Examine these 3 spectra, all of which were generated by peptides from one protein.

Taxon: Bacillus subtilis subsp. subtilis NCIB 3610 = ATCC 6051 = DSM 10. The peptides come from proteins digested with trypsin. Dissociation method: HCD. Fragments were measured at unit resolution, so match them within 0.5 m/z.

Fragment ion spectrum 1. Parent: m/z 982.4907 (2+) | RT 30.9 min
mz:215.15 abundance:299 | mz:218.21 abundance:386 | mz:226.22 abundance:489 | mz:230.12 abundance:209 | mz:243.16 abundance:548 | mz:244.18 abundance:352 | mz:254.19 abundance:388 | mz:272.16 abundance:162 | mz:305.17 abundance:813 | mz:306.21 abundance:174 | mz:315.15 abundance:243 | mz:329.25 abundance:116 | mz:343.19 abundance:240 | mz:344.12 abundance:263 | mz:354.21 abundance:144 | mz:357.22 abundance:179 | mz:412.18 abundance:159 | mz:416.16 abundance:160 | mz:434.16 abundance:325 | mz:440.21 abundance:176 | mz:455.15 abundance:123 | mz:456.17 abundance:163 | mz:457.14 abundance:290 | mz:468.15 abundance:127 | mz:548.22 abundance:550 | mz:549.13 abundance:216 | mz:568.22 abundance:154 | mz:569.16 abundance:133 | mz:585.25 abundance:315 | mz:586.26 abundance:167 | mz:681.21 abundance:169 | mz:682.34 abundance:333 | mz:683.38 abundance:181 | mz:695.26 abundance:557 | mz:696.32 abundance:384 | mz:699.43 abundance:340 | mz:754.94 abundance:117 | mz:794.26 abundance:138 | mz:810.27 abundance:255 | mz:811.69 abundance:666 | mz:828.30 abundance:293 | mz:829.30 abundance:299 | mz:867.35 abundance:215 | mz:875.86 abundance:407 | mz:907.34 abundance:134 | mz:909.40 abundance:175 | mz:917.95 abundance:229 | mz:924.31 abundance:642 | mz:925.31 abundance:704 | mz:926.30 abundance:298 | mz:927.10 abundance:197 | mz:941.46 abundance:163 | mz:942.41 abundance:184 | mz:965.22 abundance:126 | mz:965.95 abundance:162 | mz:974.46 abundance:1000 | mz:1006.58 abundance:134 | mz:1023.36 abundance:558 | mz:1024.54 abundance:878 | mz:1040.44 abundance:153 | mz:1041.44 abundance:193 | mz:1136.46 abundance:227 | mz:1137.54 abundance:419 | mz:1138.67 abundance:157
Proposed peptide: ITGANKNEIVNDFNESAK
Estimated confidence: 99%
Assignments:
mz:215.15 abundance:299 assignment:b2 | mz:218.21 abundance:386 assignment:y2 | mz:226.22 abundance:489 assignment:unknown | mz:230.12 abundance:209 assignment:unknown | mz:243.16 abundance:548 assignment:unknown | mz:244.18 abundance:352 assignment:unknown | mz:254.19 abundance:388 assignment:b3-H2O | mz:272.16 abundance:162 assignment:b3 | mz:305.17 abundance:813 assignment:y3 | mz:306.21 abundance:174 assignment:unknown | mz:315.15 abundance:243 assignment:a4 | mz:329.25 abundance:116 assignment:unknown | mz:343.19 abundance:240 assignment:b4 | mz:344.12 abundance:263 assignment:unknown | mz:354.21 abundance:144 assignment:unknown | mz:357.22 abundance:179 assignment:unknown | mz:412.18 abundance:159 assignment:unknown | mz:416.16 abundance:160 assignment:y4-H2O | mz:434.16 abundance:325 assignment:y4 | mz:440.21 abundance:176 assignment:b5-NH3 | mz:455.15 abundance:123 assignment:unknown | mz:456.17 abundance:163 assignment:unknown | mz:457.14 abundance:290 assignment:b5 | mz:468.15 abundance:127 assignment:unknown | mz:548.22 abundance:550 assignment:y5 | mz:549.13 abundance:216 assignment:y5 13C | mz:568.22 abundance:154 assignment:b6-NH3 | mz:569.16 abundance:133 assignment:unknown | mz:585.25 abundance:315 assignment:b6 | mz:586.26 abundance:167 assignment:unknown | mz:681.21 abundance:169 assignment:unknown | mz:682.34 abundance:333 assignment:b7-NH3 | mz:683.38 abundance:181 assignment:b7-NH3 13C | mz:695.26 abundance:557 assignment:y6 | mz:696.32 abundance:384 assignment:unknown | mz:699.43 abundance:340 assignment:b7 | mz:754.94 abundance:117 assignment:unknown | mz:794.26 abundance:138 assignment:unknown | mz:810.27 abundance:255 assignment:y7 | mz:811.69 abundance:666 assignment:y14++ | mz:828.30 abundance:293 assignment:b8 | mz:829.30 abundance:299 assignment:unknown | mz:867.35 abundance:215 assignment:unknown | mz:875.86 abundance:407 assignment:y16++ | mz:907.34 abundance:134 assignment:y8-NH3 | mz:909.40 abundance:175 assignment:b17++ | mz:917.95 abundance:229 assignment:unknown | mz:924.31 abundance:642 assignment:y8 | mz:925.31 abundance:704 assignment:unknown | mz:926.30 abundance:298 assignment:unknown | mz:927.10 abundance:197 assignment:unknown | mz:941.46 abundance:163 assignment:b9 | mz:942.41 abundance:184 assignment:unknown | mz:965.22 abundance:126 assignment:unknown | mz:965.95 abundance:162 assignment:unknown | mz:974.46 abundance:1000 assignment:prec-NH3++ | mz:1006.58 abundance:134 assignment:unknown | mz:1023.36 abundance:558 assignment:y9 | mz:1024.54 abundance:878 assignment:unknown | mz:1040.44 abundance:153 assignment:b10 | mz:1041.44 abundance:193 assignment:unknown | mz:1136.46 abundance:227 assignment:y10 | mz:1137.54 abundance:419 assignment:b11-NH3 | mz:1138.67 abundance:157 assignment:b11-NH3 13C

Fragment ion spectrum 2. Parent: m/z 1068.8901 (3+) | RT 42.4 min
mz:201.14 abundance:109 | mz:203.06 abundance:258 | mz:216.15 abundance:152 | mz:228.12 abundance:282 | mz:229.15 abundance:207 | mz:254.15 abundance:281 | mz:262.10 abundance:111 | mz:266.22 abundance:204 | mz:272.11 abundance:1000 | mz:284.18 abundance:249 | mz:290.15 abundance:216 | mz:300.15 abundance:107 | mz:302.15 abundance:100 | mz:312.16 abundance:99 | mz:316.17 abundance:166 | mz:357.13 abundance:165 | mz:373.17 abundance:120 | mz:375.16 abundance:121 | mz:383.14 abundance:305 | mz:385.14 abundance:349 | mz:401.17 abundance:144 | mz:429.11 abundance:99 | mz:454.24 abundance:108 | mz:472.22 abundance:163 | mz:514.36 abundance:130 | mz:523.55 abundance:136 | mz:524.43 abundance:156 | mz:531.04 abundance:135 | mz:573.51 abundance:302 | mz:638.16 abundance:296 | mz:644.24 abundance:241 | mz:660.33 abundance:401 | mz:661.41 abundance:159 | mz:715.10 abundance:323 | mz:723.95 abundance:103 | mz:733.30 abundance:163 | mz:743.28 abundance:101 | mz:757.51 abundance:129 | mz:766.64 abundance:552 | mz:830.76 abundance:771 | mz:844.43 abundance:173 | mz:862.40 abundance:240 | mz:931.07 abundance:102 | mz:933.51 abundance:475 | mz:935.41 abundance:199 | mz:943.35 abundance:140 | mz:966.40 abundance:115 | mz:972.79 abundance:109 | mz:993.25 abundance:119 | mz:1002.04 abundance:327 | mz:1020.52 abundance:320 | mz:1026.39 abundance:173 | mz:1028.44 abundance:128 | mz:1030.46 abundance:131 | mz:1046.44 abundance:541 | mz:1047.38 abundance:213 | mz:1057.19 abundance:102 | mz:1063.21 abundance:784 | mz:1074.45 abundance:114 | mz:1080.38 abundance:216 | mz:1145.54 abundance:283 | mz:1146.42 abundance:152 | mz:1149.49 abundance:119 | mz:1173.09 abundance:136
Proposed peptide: TTSISKDEAIVEATVKPVDASSLSDRIEDK
Estimated confidence: 99%
Assignments:
mz:201.14 abundance:109 assignment:unknown | mz:203.06 abundance:258 assignment:b2 | mz:216.15 abundance:152 assignment:unknown | mz:228.12 abundance:282 assignment:unknown | mz:229.15 abundance:207 assignment:unknown | mz:254.15 abundance:281 assignment:unknown | mz:262.10 abundance:111 assignment:y2 | mz:266.22 abundance:204 assignment:unknown | mz:272.11 abundance:1000 assignment:b3-H2O | mz:284.18 abundance:249 assignment:unknown | mz:290.15 abundance:216 assignment:b3 | mz:300.15 abundance:107 assignment:unknown | mz:302.15 abundance:100 assignment:unknown | mz:312.16 abundance:99 assignment:unknown | mz:316.17 abundance:166 assignment:unknown | mz:357.13 abundance:165 assignment:unknown | mz:373.17 abundance:120 assignment:y3-H2O | mz:375.16 abundance:121 assignment:a4 | mz:383.14 abundance:305 assignment:unknown | mz:385.14 abundance:349 assignment:b4-H2O | mz:401.17 abundance:144 assignment:unknown | mz:429.11 abundance:99 assignment:unknown | mz:454.24 abundance:108 assignment:unknown | mz:472.22 abundance:163 assignment:b5-H2O | mz:514.36 abundance:130 assignment:unknown | mz:523.55 abundance:136 assignment:unknown | mz:524.43 abundance:156 assignment:unknown | mz:531.04 abundance:135 assignment:unknown | mz:573.51 abundance:302 assignment:b11++ | mz:638.16 abundance:296 assignment:unknown | mz:644.24 abundance:241 assignment:unknown | mz:660.33 abundance:401 assignment:y5 | mz:661.41 abundance:159 assignment:y5 13C | mz:715.10 abundance:323 assignment:b21+++ | mz:723.95 abundance:103 assignment:b14++ | mz:733.30 abundance:163 assignment:b7 | mz:743.28 abundance:101 assignment:unknown | mz:757.51 abundance:129 assignment:unknown | mz:766.64 abundance:552 assignment:y14++ | mz:830.76 abundance:771 assignment:y15++ | mz:844.43 abundance:173 assignment:y7-H2O or b8-H2O | mz:862.40 abundance:240 assignment:y7 or b8 | mz:931.07 abundance:102 assignment:unknown | mz:933.51 abundance:475 assignment:b9 | mz:935.41 abundance:199 assignment:unknown | mz:943.35 abundance:140 assignment:unknown | mz:966.40 abundance:115 assignment:unknown | mz:972.79 abundance:109 assignment:y27+++ | mz:993.25 abundance:119 assignment:b19++ | mz:1002.04 abundance:327 assignment:unknown | mz:1020.52 abundance:320 assignment:b29+++ | mz:1026.39 abundance:173 assignment:unknown | mz:1028.44 abundance:128 assignment:b20++ or b10-H2O | mz:1030.46 abundance:131 assignment:y19++ | mz:1046.44 abundance:541 assignment:b10 | mz:1047.38 abundance:213 assignment:b10 13C | mz:1057.19 abundance:102 assignment:unknown | mz:1063.21 abundance:784 assignment:unknown | mz:1074.45 abundance:114 assignment:unknown | mz:1080.38 abundance:216 assignment:y20++ | mz:1145.54 abundance:283 assignment:b11 | mz:1146.42 abundance:152 assignment:b11 13C | mz:1149.49 abundance:119 assignment:y10 | mz:1173.09 abundance:136 assignment:unknown

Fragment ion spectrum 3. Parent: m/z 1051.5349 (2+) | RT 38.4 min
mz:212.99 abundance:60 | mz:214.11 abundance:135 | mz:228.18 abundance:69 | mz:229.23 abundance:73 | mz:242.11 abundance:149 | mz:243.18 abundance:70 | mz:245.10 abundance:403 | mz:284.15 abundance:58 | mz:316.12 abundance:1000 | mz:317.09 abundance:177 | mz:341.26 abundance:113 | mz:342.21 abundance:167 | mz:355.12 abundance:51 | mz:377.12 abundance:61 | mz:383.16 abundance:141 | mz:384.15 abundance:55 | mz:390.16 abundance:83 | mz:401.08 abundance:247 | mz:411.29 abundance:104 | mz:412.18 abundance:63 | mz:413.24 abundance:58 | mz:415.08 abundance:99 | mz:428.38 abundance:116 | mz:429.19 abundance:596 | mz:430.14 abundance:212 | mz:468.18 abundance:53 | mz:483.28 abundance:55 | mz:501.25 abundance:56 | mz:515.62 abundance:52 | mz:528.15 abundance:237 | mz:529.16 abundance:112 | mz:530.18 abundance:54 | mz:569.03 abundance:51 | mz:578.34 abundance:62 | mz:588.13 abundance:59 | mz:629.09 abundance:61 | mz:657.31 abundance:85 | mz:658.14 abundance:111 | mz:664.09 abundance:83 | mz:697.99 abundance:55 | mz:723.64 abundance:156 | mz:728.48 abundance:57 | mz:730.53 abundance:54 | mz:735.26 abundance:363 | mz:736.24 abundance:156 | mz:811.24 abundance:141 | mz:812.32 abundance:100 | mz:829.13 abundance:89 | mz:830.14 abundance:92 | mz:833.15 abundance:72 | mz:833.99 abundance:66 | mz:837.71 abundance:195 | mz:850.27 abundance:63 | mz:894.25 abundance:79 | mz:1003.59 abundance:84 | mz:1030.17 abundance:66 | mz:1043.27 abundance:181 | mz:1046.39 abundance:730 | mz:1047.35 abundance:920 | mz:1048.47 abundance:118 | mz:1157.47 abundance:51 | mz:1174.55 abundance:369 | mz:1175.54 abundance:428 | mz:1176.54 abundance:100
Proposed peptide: DEAIVEATVKPVDASSLSDR
Estimated confidence: 99%
Assignments:
mz:212.99 abundance:60 assignment:unknown | mz:214.11 abundance:135 assignment:unknown | mz:228.18 abundance:69 assignment:unknown | mz:229.23 abundance:73 assignment:unknown | mz:242.11 abundance:149 assignment:unknown | mz:243.18 abundance:70 assignment:unknown | mz:245.10 abundance:403 assignment:b2 | mz:284.15 abundance:58 assignment:unknown | mz:316.12 abundance:1000 assignment:b3 | mz:317.09 abundance:177 assignment:unknown | mz:341.26 abundance:113 assignment:unknown | mz:342.21 abundance:167 assignment:unknown | mz:355.12 abundance:51 assignment:unknown | mz:377.12 abundance:61 assignment:y3 | mz:383.16 abundance:141 assignment:unknown | mz:384.15 abundance:55 assignment:unknown | mz:390.16 abundance:83 assignment:unknown | mz:401.08 abundance:247 assignment:a4 | mz:411.29 abundance:104 assignment:b4-H2O | mz:412.18 abundance:63 assignment:unknown | mz:413.24 abundance:58 assignment:unknown | mz:415.08 abundance:99 assignment:unknown | mz:428.38 abundance:116 assignment:unknown | mz:429.19 abundance:596 assignment:b4 | mz:430.14 abundance:212 assignment:b4 13C | mz:468.18 abundance:53 assignment:unknown | mz:483.28 abundance:55 assignment:unknown | mz:501.25 abundance:56 assignment:unknown | mz:515.62 abundance:52 assignment:unknown | mz:528.15 abundance:237 assignment:b5 | mz:529.16 abundance:112 assignment:b5 13C | mz:530.18 abundance:54 assignment:unknown | mz:569.03 abundance:51 assignment:unknown | mz:578.34 abundance:62 assignment:unknown | mz:588.13 abundance:59 assignment:unknown | mz:629.09 abundance:61 assignment:unknown | mz:657.31 abundance:85 assignment:b6 | mz:658.14 abundance:111 assignment:unknown | mz:664.09 abundance:83 assignment:y6 | mz:697.99 abundance:55 assignment:unknown | mz:723.64 abundance:156 assignment:y14++ | mz:728.48 abundance:57 assignment:b7 | mz:730.53 abundance:54 assignment:unknown | mz:735.26 abundance:363 assignment:y7 | mz:736.24 abundance:156 assignment:y7 13C | mz:811.24 abundance:141 assignment:b8-H2O | mz:812.32 abundance:100 assignment:unknown | mz:829.13 abundance:89 assignment:unknown | mz:830.14 abundance:92 assignment:unknown | mz:833.15 abundance:72 assignment:unknown | mz:833.99 abundance:66 assignment:unknown | mz:837.71 abundance:195 assignment:y16++ | mz:850.27 abundance:63 assignment:y8 | mz:894.25 abundance:79 assignment:unknown | mz:1003.59 abundance:84 assignment:unknown | mz:1030.17 abundance:66 assignment:unknown | mz:1043.27 abundance:181 assignment:unknown | mz:1046.39 abundance:730 assignment:y10 | mz:1047.35 abundance:920 assignment:unknown | mz:1048.47 abundance:118 assignment:unknown | mz:1157.47 abundance:51 assignment:y11-NH3 | mz:1174.55 abundance:369 assignment:y11 | mz:1175.54 abundance:428 assignment:unknown | mz:1176.54 abundance:100 assignment:unknown

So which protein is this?
Uncharacterized lipoprotein YcdA (ycdA, O34538).

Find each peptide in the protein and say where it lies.
ITGANKNEIVNDFNESAK (197-214), TTSISKDEAIVEATVKPVDASSLSDRIEDK (254-283), DEAIVEATVKPVDASSLSDR (260-279).

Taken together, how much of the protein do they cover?
Sequence coverage: 48/354 residues, 14%.